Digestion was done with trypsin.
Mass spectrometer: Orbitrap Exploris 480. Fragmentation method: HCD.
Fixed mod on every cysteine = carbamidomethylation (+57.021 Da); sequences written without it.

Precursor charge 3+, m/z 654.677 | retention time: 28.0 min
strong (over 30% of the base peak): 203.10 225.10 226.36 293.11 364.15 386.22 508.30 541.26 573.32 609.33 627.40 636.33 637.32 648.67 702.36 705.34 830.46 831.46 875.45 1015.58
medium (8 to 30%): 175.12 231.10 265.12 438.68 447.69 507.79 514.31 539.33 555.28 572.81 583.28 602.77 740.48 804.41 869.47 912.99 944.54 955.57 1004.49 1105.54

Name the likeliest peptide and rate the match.
HSSHGSDVSLSQILKPNR
Estimated confidence: firm, 99%

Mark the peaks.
{"y5": 627.40, "y3": 386.22, "prec-H2O+++": 648.67, "b2": 225.10, "y4": 514.31, "b9-H2O++": 438.68, "y8": 955.57, "y1": 175.12, "y16++": 869.47, "y6": 740.48, "b9++": 447.69, "b12-H2O++": 602.77, "y17++": 912.99}
Looks chimeric with: YEALKEPMVAR/2 at m/z 653.84, with b2 293.11, b3 364.15, y5 573.32, y6 702.36, y7 830.46